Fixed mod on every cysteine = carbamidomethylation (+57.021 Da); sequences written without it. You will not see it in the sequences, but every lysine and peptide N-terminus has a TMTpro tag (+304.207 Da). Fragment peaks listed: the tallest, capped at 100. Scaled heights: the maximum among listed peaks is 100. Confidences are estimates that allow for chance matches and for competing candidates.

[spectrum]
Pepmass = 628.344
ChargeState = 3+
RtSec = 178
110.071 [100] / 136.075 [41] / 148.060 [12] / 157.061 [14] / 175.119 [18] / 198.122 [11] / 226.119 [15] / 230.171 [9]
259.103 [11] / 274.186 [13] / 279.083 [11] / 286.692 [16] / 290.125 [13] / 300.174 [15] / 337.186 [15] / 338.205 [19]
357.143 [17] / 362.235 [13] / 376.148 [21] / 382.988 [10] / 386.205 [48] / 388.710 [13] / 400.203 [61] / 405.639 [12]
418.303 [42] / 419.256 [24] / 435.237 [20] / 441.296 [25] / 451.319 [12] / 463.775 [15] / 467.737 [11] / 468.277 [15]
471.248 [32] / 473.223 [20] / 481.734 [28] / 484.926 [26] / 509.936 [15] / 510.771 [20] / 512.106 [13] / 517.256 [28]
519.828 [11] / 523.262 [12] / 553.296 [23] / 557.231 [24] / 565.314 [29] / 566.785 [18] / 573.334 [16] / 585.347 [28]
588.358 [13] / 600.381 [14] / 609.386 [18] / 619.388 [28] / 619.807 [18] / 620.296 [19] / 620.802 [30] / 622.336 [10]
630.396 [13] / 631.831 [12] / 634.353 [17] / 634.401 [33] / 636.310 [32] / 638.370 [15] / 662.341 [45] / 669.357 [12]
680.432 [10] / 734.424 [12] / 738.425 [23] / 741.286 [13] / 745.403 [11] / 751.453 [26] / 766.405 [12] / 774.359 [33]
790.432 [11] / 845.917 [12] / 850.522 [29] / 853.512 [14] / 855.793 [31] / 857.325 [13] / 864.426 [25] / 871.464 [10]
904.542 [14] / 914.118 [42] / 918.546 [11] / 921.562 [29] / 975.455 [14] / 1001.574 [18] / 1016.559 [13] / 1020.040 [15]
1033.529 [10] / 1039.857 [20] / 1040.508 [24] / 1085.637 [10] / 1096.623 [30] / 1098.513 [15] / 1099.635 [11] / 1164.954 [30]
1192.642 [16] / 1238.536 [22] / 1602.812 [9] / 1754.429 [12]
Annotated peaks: y1 +R (175.12); y2 +V (274.19); y6 (638.37); y7 +L (751.45); y8 +V (850.52); y9 +A (921.56); b1 +N (419.26); b3 +QD (662.34); b4^2 +H (400.20); b5^2 +Y (481.73); b6^2 +A (517.26); b7^2 +V (566.79); y7-NH3 (734.42); y9-NH3 (904.54); b5-NH3^2 (473.22); a3 (634.35); parent-H2O^3 (622.34); H immonium (110.07); Y immonium (136.08)
Candidate peptides:
  NQDHYAVLGLGHVR | firm
Modifications: only the fixed ones
Monoisotopic mass: 1882.0134 Da
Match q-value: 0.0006
Protein match: DnaJ homolog subfamily C member 2 (DNAJC2, Q99543)
Precursor neutral mass: 1882.010 Da
Stretches of unproven order: Q2-D3, G9-H12

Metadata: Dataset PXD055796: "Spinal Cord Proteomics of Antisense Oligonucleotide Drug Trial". Derived from Homo sapiens. Sample conditions: run type: fraction series; material: spinal cord tissue; extract: high-pH reversed-phase peptide fraction; fraction: 86. Proteins were proteolysed with trypsin. The measurements used Orbitrap Astral as the mass spectrometer and HCD for fragmentation.